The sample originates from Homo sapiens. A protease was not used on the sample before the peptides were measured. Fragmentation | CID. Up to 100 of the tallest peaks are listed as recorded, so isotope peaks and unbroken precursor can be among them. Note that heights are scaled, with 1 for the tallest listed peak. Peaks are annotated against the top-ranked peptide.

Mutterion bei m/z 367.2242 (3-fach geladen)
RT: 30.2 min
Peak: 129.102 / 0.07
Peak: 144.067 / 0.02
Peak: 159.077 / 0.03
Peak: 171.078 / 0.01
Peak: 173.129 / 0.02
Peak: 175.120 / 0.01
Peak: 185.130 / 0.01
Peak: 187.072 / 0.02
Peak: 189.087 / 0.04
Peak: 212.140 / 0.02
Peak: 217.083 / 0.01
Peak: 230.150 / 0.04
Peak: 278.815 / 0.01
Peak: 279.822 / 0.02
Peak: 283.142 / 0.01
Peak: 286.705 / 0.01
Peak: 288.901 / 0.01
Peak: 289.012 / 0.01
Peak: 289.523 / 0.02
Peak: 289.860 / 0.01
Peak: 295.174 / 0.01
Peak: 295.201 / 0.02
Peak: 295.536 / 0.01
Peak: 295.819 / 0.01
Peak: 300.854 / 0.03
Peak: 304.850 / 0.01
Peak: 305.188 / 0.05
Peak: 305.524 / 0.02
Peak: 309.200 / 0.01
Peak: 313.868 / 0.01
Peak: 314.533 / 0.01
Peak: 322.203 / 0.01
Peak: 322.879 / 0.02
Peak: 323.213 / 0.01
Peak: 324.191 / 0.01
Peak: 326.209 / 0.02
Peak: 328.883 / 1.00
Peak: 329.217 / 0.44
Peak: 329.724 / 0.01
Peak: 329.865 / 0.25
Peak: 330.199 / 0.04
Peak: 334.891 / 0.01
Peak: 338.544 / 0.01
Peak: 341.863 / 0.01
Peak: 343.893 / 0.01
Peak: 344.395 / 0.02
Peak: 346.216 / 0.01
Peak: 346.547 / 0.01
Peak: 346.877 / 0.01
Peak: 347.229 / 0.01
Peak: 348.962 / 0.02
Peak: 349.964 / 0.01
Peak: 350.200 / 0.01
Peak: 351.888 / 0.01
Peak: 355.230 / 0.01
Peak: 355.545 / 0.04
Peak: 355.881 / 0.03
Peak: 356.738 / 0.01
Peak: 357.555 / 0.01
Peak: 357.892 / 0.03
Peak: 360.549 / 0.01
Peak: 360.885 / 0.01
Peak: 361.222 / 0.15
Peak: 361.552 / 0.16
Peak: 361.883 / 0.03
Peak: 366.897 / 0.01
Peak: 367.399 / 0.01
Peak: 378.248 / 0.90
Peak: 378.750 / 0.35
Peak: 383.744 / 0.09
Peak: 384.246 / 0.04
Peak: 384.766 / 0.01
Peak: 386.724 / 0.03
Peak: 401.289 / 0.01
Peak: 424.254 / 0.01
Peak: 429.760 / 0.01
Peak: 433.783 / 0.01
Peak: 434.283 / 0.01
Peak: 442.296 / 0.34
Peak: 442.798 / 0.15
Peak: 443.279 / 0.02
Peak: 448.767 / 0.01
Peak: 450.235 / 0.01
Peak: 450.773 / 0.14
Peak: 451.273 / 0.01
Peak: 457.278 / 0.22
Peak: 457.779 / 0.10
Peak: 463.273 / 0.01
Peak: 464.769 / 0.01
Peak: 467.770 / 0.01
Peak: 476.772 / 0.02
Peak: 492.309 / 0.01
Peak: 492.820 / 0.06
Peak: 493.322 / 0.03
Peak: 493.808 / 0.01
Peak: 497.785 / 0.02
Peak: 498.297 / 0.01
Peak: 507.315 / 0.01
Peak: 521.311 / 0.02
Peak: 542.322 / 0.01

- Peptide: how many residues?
  Peptide length = 9 residues.

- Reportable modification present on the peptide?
  The answer is no.

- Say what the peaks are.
  175.120 y1 +R, 401.289 y3 +II, 329.724 y5 2+ +TR, 378.248 y6 2+ +P, 442.296 y7 2+ +K, 295.201 y7 3+, 492.820 y8 2+ +T, 328.883 y8 3+, 217.083 b2 +DT, 463.273 b8 2+, 433.783 y7-NH3 2+, 189.087 a2, 361.222 prec-H2O 3+, 361.552 prec-NH3 3+, 212.140 int(TK-H2O), 230.150 int(TK), 295.536 y7 3+ isotope, 329.217 y8 3+ isotope, 361.883 prec-NH3 3+ isotope, 378.750 y6 2+ isotope, 442.798 y7 2+ isotope, 493.322 y8 2+ isotope

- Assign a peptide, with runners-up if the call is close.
  DTKPTRIIR (0.98)